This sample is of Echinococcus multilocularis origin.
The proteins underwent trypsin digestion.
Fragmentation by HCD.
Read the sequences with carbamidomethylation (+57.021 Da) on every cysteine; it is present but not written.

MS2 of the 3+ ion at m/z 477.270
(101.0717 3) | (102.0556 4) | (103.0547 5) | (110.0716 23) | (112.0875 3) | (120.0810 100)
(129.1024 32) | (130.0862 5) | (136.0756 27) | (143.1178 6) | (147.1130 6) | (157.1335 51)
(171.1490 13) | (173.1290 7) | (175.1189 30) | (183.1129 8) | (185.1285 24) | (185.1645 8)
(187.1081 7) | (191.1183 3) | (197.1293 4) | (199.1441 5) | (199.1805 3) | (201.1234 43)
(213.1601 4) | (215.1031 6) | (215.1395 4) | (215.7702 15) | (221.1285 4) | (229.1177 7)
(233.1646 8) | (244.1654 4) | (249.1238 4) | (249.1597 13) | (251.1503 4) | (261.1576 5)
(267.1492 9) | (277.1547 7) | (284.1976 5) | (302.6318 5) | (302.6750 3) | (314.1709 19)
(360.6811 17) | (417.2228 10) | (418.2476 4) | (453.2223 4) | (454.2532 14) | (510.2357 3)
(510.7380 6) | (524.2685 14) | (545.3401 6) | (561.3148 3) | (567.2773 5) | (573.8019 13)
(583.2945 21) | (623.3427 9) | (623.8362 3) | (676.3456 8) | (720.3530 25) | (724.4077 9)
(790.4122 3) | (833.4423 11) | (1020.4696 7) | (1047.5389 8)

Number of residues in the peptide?
A total of 13 residues.

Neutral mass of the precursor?
The value is 1428.788 Da, the product of (m/z − 1.00728) and 3.

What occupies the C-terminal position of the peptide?
Arginine, R.

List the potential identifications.
ALVVDVLHEAAHR
P(correct): 99%

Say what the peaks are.
y(1) at 175.12, y(4) at 454.25, y(5) at 583.29, y(6) at 720.35, y(6)^2 at 360.68, y(7) at 833.44, y(7)^2 at 417.22, y(9) at 1047.54, y(9)^2 at 524.27, y(10)^2 at 573.80, y(11)^2 at 623.34, b(2) at 185.13, b(3) at 284.20, a(2) at 157.13, int VVD at 314.17, Imm-E at 102.06, Imm-H at 110.07, Imm-R-NH3 at 112.09